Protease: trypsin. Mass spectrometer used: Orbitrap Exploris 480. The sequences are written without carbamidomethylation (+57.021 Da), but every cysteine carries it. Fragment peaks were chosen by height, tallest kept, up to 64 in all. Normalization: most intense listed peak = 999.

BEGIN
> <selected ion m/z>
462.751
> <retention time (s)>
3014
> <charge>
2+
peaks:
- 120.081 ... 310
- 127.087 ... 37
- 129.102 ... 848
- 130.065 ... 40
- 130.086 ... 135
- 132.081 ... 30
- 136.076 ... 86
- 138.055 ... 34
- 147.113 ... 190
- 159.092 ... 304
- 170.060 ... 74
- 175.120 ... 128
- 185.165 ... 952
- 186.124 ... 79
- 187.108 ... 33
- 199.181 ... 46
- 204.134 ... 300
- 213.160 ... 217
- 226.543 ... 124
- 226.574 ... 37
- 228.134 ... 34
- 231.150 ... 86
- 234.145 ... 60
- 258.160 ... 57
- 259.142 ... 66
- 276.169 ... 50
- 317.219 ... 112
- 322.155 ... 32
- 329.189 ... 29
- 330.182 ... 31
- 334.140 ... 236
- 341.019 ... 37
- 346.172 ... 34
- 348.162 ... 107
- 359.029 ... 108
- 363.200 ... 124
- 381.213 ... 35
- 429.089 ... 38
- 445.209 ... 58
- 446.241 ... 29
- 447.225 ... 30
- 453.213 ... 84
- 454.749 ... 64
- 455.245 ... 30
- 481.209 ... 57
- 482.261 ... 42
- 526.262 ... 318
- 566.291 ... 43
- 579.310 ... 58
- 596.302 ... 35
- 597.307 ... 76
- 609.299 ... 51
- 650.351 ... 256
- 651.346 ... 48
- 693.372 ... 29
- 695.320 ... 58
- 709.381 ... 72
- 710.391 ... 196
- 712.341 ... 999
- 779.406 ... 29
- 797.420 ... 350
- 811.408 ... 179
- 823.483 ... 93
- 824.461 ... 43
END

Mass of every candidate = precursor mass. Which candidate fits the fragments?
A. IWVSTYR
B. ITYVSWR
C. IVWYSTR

C (IVWYSTR). Series b and y, matched ions: 3 for A, 2 for B and 7 for C.

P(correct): 99%
Peak assignments: y1+ (175.120); y2+ (276.169); y3+ (363.200); y4+ (526.262); y5+ (712.341); y6+ (811.408); b2+ (213.160); y2-H2O+ (258.160); y2-NH3+ (259.142); y3-NH3+ (346.172); y5-NH3+ (695.320); y5-NH3++ (348.162); a2+ (185.165); Imm-Y (136.076); Imm-W (159.092)
Probable second peptide in the scan: KFADFLGK, charge 2, m/z 463.26; its peaks: y1+ (147.113); y2+ (204.134); y3+ (317.219); y6+ (650.351); b7+ (779.406); y7+ (797.420)